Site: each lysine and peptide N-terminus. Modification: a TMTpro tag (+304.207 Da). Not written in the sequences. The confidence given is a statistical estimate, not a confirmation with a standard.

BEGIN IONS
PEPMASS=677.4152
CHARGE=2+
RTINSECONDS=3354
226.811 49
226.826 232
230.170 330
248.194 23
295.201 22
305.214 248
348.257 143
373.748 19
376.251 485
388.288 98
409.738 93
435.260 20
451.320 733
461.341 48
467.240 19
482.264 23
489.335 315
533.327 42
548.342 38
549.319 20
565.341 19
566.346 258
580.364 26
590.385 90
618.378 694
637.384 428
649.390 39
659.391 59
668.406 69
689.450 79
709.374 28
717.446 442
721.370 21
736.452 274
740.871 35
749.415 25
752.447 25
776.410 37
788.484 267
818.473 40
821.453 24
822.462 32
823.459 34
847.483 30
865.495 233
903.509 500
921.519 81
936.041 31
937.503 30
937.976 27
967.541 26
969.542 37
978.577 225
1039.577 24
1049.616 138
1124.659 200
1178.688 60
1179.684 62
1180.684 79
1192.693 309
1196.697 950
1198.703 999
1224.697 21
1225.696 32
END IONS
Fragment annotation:
y1 +K 451.320
y2 +D 566.346
y3 +A 637.384
y4 +V 736.452
y5 +E 865.495
y6 +L 978.577
b1 +A 376.251
b2 +L 489.335
b3 +E 618.378
b4 +V 717.446
b5 +A 788.484
b6 +D 903.509
y2-NH3 549.319
y5-H2O 847.483
a1 348.257
a2 461.341
a3 590.385
a4 689.450
precursor-H2O++ 668.406
intact tag 305.214
Proposed sequence: ALEVADK [firm]
Modifications: only the fixed ones
Monoisotopic mass: 1352.8161 Da
Intensity explained: 55%
Cleavages seen: 6 of 6
Measured neutral mass: 1352.816 Da

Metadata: Digestion protease: trypsin. Spectra were acquired on Orbitrap Fusion Lumos.